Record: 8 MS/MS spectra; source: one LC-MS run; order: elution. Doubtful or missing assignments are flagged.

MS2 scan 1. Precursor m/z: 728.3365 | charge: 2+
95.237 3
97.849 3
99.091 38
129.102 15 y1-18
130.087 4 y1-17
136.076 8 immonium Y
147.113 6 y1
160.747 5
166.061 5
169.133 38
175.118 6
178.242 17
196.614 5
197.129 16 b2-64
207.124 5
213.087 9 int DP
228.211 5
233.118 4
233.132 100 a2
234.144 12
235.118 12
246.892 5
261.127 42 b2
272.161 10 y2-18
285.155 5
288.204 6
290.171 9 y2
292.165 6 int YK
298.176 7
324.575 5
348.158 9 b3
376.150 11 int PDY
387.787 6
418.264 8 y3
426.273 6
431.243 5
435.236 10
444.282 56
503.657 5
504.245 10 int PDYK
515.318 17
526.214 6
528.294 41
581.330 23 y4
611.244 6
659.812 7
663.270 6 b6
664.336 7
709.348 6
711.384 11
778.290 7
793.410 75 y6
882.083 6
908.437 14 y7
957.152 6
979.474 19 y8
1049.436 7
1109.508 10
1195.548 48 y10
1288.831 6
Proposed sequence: M[+15.9949]LSEADPDYKE[+14.0157]K
How sure: 90%
Other possibilities: none

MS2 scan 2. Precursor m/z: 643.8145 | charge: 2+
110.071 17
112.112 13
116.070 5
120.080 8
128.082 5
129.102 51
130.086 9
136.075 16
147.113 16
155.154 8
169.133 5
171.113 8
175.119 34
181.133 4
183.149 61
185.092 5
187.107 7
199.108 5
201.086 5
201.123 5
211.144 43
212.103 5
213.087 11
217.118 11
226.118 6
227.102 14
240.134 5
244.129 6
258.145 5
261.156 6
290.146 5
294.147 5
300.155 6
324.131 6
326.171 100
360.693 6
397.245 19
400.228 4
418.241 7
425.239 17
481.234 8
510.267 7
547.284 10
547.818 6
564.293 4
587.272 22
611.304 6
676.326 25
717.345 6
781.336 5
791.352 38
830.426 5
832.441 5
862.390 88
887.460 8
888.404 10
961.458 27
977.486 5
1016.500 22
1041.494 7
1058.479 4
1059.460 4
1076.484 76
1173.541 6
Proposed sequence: not identified

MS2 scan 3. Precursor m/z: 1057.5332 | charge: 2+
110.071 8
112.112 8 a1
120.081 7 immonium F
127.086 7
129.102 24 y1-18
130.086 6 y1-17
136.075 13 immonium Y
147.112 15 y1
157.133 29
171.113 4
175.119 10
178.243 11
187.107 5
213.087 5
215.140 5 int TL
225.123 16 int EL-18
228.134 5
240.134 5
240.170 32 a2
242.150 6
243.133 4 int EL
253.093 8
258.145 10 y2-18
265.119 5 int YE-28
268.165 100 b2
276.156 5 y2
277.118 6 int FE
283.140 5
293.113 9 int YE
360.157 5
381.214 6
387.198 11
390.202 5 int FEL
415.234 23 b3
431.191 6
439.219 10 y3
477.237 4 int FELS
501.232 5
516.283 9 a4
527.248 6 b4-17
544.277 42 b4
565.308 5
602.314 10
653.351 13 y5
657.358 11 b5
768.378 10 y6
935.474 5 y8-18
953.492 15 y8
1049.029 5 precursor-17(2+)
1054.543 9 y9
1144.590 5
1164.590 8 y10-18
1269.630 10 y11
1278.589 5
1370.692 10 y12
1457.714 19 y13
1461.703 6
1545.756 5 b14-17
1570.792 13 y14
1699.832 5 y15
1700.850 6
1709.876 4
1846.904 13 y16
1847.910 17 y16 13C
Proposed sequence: [+26.0157]-IQFELSTSQTGKDTLYEK
How sure: 85%
Other possibilities: something else, probability 15%

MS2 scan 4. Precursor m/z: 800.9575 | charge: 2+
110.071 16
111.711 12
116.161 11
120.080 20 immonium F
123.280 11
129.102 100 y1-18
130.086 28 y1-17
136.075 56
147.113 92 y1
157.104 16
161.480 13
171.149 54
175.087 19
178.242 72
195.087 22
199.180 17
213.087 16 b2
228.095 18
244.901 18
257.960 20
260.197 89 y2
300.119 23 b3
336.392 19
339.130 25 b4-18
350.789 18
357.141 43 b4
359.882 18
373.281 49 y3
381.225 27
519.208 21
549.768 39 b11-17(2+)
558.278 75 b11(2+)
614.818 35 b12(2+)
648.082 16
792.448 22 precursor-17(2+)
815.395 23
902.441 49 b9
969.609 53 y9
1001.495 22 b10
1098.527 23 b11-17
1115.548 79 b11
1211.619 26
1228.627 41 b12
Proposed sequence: [+26.0157]-EGSGFKGNVVNIILK
How sure: 85%
Other possibilities: something else, probability 15%

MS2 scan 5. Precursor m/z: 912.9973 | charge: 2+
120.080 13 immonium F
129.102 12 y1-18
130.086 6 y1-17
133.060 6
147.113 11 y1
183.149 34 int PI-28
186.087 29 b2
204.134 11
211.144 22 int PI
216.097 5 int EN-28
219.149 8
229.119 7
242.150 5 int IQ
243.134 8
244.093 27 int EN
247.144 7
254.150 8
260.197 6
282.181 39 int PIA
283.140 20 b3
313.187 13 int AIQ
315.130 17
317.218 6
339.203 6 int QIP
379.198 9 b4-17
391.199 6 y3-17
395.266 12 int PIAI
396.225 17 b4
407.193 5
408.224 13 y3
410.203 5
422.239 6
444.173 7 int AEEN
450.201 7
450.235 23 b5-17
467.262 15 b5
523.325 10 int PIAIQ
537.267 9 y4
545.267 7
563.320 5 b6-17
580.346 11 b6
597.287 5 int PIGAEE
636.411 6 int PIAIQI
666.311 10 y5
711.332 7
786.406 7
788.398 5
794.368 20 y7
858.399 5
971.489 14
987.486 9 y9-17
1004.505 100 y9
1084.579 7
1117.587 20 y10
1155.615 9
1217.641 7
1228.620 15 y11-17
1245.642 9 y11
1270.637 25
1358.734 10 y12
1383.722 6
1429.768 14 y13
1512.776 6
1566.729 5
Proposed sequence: ANPIAIQIPIGAEENFK
How sure: 99%
Other possibilities: none

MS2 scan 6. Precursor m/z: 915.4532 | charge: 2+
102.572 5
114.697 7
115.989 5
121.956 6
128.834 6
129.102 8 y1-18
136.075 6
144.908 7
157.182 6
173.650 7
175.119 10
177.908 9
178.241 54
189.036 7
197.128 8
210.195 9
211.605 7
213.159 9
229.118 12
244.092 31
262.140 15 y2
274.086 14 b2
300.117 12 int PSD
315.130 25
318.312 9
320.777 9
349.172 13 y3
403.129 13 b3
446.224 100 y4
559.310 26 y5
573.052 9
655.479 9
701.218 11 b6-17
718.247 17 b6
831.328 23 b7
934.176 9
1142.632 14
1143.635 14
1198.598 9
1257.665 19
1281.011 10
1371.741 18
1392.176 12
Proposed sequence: [+26.0157]-C[+57.0215]SESNNIVEVIIPSDK
How sure: 90%
Other possibilities: none

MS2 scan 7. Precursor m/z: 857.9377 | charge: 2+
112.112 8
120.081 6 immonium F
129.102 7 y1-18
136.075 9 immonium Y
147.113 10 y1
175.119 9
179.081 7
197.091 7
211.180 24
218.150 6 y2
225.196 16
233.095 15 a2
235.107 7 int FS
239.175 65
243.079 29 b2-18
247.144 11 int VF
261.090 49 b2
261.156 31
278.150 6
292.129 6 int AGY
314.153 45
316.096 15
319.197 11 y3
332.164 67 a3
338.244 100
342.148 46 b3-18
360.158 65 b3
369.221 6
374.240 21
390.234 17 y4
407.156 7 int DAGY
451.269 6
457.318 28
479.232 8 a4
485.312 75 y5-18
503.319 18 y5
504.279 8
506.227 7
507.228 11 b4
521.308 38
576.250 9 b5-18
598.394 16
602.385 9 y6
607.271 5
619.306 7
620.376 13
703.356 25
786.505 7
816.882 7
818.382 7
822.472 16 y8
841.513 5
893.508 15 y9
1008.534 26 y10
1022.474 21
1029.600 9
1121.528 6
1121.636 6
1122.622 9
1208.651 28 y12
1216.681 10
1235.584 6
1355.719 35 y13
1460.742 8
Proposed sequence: [+42.0106]-MSVFSLDAGYVIATAK
How sure: 85%
Other possibilities: something else, probability 15%

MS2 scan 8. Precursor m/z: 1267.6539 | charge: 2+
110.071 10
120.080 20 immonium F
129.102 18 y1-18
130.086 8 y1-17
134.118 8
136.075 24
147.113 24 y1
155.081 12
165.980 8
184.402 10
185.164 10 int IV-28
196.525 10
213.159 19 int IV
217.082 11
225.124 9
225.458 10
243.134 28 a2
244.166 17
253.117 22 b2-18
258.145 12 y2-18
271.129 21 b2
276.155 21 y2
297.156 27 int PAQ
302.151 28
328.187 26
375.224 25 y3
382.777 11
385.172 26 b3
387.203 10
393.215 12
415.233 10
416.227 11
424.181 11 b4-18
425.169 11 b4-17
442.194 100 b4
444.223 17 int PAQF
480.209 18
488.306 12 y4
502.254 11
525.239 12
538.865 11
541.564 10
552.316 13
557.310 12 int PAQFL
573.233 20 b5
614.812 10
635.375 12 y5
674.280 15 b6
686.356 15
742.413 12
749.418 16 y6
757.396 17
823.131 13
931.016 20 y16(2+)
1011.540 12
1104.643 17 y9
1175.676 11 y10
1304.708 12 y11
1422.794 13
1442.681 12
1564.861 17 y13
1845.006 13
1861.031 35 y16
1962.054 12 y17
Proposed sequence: [+42.0106]-DLNGMTPAQFLEALNKNFIVEK
How sure: 90%
Other possibilities: none

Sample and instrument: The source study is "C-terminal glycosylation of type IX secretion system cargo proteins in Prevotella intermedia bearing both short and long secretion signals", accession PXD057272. Material from Prevotella intermedia ATCC 25611 = DSM 20706 was analysed. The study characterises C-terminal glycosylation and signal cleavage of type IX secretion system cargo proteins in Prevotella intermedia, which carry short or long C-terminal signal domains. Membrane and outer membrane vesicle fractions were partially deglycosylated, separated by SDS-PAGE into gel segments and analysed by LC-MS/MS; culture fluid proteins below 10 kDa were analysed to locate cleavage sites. Experimental condition: strain: ATCC 25611; medium: brain-heart infusion and tryptic soy broth with hemin, vitamin K and cysteine; time: 24 h growth. Proteins were cut into peptides with trypsin. Mass spectrometer used: Orbitrap Fusion Lumos.